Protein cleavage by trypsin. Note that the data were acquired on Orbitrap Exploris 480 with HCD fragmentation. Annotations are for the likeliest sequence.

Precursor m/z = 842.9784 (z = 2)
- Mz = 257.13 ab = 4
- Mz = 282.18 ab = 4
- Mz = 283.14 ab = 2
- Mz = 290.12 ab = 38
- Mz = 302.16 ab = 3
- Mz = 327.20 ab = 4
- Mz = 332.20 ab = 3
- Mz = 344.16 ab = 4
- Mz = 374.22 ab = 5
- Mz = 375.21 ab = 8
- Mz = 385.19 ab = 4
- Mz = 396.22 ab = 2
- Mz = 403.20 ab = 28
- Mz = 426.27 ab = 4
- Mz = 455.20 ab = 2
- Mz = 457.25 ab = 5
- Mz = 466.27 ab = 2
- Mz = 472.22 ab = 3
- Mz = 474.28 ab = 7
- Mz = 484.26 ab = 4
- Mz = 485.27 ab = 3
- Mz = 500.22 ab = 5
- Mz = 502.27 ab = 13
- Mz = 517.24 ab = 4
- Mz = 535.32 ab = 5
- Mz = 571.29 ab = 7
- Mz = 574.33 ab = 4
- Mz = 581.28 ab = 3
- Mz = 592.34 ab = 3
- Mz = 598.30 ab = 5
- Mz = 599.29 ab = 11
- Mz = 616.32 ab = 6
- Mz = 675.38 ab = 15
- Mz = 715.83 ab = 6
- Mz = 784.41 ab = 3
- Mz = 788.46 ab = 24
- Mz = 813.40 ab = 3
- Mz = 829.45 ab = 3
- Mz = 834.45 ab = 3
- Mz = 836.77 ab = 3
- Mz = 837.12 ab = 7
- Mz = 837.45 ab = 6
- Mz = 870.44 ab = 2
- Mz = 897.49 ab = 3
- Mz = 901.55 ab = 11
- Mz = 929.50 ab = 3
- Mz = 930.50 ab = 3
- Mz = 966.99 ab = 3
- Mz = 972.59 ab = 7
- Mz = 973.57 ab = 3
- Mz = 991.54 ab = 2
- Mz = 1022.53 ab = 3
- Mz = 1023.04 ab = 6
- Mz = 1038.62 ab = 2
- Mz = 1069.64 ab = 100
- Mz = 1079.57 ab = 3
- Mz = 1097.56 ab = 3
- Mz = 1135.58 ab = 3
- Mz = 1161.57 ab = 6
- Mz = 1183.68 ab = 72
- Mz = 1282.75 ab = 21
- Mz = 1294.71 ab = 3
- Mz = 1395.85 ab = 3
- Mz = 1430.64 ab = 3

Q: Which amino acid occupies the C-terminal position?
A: Arginine [R].

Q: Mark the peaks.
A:
374.22: y(3) +AQR
574.33: y(5) +TV
675.38: y(6) +T
788.46: y(7) +I
901.55: y(8) +I
972.59: y(9) +A
1069.64: y(10) +P
535.32: y(10)(2+)
1183.68: y(11) +N
592.34: y(11)(2+)
1282.75: y(12) +V
1395.85: y(13) +L
290.12: b(3) +TGM
403.20: b(4) +L
502.27: b(5) +V
616.32: b(6) +N
784.41: b(8) +PA
897.49: b(9) +I
385.19: b(4)-18
484.26: b(5)-18
598.30: b(6)-18
599.29: b(6)-17
1294.71: b(13)-17
375.21: a(4)
474.28: a(5)
282.18: int. PAI
302.16: int. GML
327.20: int. LVN

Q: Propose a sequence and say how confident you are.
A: TGMLVNPAIITTVAQR, probability 0.99

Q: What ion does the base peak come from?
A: What appears at m/z 1069.64 is y(10), namely the last 10 residues (PAIITTVAQR), charge 1+.

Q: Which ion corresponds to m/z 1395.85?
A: The peak at m/z 1395.85 is assigned to y(13), which represents the last 13 residues (LVNPAIITTVAQR), charge 1+.